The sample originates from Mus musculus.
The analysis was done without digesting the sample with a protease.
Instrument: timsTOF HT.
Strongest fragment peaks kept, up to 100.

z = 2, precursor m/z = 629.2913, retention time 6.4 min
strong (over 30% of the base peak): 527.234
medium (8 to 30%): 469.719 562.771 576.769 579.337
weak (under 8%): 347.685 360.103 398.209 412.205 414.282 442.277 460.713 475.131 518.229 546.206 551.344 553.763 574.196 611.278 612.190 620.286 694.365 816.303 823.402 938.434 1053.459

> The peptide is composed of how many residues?
Peptide length = 11 residues.

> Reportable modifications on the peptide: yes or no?
No, nothing to report.

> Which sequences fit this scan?
* RVSVHDEDDVS (prob. 99%)

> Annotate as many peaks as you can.
* 527.234 = b9 2+
* 576.769 = b10 2+
* 469.719 = b8 2+
* 579.337 = b5
* 442.277 = b4
* 620.286 = prec-H2O 2+
* 1053.459 = b9
* 412.205 = b7 2+
* 694.365 = b6
* 518.229 = b9-H2O 2+
* 475.131 = int. DEDD
* 414.282 = a4
* 347.685 = b6 2+
* 816.303 = y7
* 551.344 = a5
* 460.713 = b8-H2O 2+
* 938.434 = b8
* 360.103 = int. DED
* 546.206 = y5-H2O
* 823.402 = b7

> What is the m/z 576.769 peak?
It is b10 2+ at m/z 576.769: the first 10 residues (RVSVHDEDDV), charge 2+.